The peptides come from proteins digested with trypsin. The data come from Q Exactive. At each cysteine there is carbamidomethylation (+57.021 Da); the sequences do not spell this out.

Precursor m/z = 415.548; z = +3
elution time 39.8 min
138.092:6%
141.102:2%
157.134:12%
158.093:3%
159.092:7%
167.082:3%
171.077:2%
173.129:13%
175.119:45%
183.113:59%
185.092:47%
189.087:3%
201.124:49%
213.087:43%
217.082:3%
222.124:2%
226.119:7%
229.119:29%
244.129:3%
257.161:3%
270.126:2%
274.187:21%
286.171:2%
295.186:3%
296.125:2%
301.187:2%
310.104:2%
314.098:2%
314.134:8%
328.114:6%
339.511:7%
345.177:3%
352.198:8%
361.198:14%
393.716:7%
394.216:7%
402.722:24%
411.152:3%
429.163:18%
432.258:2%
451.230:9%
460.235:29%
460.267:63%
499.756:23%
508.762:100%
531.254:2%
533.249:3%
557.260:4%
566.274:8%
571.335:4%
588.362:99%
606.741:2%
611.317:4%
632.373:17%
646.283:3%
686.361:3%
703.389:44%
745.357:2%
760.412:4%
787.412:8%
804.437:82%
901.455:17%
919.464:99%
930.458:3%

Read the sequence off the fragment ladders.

Taking the precursor at m/z 415.548 with its charge of 3+, we get a neutral mass of 1243.622 Da.

y-ion series, C-terminus onward, starting at 19.018 (water plus a proton):
y1 175.119: +156.101 = R
y2 274.187: +99.068 = V
y3 460.267: +186.080 = W
y4 588.362: +128.095 = K
y5 703.389: +115.027 = D
y6 804.437: +101.048 = T
y7 919.464: +115.027 = D
Spacing between the final y ion and MH+: 325.17 = a stretch that the mass alone does not identify

So far the sequence reads [gap 325.17]DTDKWVR, with masses in place of the unread parts.

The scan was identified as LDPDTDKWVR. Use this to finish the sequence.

Gap 325.17 -> LDP (325.164)
Total: 1243.620 Da calculated, 1243.622 Da from the precursor.

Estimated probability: 99%
Matched peaks:
  158.093 y1-NH3
  159.092 immonium W
  175.119 y1
  185.092 internal DP-CO
  189.087 internal DT-CO
  201.124 a2
  213.087 internal DP
  217.082 internal DT
  222.124 y3-NH3++
  229.119 b2
  244.129 internal DK
  257.161 y2-NH3
  274.187 y2
  286.171 y4-NH3++
  296.125 internal PDT-H2O
  314.134 internal PDT
  328.114 internal DPD
  339.511 y8+++
  345.177 internal TDK
  352.198 y5++
  393.716 y6-H2O++
  394.216 y6-H2O++ isotope
  402.722 y6++
  429.163 internal DPDT
  451.230 y7-H2O++
  460.235 y7++
  460.267 y3
  499.756 y8-H2O++
  508.762 y8++
  531.254 internal TDKW
  557.260 internal PDTDK
  566.274 y9++
  571.335 y4-NH3
  588.362 y4
  686.361 y5-NH3
  703.389 y5
  787.412 y6-NH3
  804.437 y6
  901.455 y7-H2O
  919.464 y7